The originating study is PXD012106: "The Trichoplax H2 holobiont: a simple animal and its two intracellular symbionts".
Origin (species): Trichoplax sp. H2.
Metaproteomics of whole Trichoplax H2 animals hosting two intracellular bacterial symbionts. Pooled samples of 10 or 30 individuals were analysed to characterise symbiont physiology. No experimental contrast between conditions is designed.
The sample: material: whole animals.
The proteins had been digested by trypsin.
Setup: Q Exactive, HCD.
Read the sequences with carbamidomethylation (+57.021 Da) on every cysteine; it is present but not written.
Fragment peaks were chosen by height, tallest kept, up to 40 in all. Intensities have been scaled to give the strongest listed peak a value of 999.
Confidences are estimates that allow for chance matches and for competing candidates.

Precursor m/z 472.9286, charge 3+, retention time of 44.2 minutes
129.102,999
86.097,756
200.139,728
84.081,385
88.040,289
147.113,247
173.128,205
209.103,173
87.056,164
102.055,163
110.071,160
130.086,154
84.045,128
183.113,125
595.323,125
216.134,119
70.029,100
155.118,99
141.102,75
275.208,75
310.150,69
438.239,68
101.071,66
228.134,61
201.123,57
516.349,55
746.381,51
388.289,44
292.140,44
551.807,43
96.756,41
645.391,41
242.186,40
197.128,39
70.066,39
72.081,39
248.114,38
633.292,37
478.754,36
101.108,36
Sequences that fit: {"NISKEEAEQLKK": 0.99}
Modifications: none | Intensity explained: 78% | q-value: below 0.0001 | Protein match: 39S ribosomal protein L12, mitochondrial (TRIADDRAFT_20666, B3RMP0) | Residues: 123-134 | Residues whose order the peaks leave open: N1-I2, K4-A7
Peak annotations:
mz,ion
147.113,y1
275.208,y2
388.289,y3
516.349,y4
645.391,y5
551.807,y9^2
595.323,y10^2
228.134,b2
129.102,y1-18
130.086,y1-17
478.754,y8-18^2
87.056,a1
200.139,a2
173.128,internal-IS-28
183.113,internal-IS-18
201.123,internal-IS
216.134,internal-SK
242.186,internal-LK
84.045,imm(E-18)
84.081,imm(K-17)
86.097,imm(L/I)
101.071,imm(Q)
101.108,imm(K)
102.055,imm(E)